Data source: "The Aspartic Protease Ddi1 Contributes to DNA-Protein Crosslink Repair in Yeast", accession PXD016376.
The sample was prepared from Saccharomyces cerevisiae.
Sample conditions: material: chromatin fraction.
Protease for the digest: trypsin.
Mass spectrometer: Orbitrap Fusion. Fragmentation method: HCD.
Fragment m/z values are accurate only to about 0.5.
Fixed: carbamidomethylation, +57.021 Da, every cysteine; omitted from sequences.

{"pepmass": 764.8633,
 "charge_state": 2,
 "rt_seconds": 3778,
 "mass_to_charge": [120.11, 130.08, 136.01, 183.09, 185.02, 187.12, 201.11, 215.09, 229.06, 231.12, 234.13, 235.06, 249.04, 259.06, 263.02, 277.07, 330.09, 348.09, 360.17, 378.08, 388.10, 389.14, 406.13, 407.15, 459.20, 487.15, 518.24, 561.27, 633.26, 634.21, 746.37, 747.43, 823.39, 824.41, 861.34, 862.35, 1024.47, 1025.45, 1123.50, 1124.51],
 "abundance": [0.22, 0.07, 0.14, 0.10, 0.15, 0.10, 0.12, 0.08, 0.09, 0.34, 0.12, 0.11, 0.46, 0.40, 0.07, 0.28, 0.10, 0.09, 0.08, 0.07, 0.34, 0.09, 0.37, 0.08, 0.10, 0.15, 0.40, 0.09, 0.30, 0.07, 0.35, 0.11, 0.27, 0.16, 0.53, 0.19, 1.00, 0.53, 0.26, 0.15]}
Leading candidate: EFEVYDIDGLYR[Label:13C(6)15N(4)] (confidence 99%)
Formula: C64[13C]6H99N11[15N]4O23
Precursor mass error: -0.0 ppm
Bond coverage: 9 of 11
Organism: Saccharomyces cerevisiae
Order not shown by the fragments: E1-F2, G9-L10
Assignments: 120.11 (immonium F); 136.01 (immonium Y); 185.02 (y1+); 249.04 (a2+); 259.06 (b2-H2O+); 277.07 (b2+); 330.09 (y2-H2O+); 348.09 (y2+); 378.08 (a3+); 388.10 (b3-H2O+); 389.14 (b3-H2O+ isotope); 406.13 (b3+); 407.15 (b3+ isotope); 487.15 (b4-H2O+); 518.24 (y4+); 633.26 (y5+); 634.21 (y5+ isotope); 746.37 (y6+); 747.43 (y6+ isotope); 861.34 (y7+); 862.35 (y7+ isotope); 1024.47 (y8+); 1025.45 (y8+ isotope); 1123.50 (y9+); 1124.51 (y9+ isotope)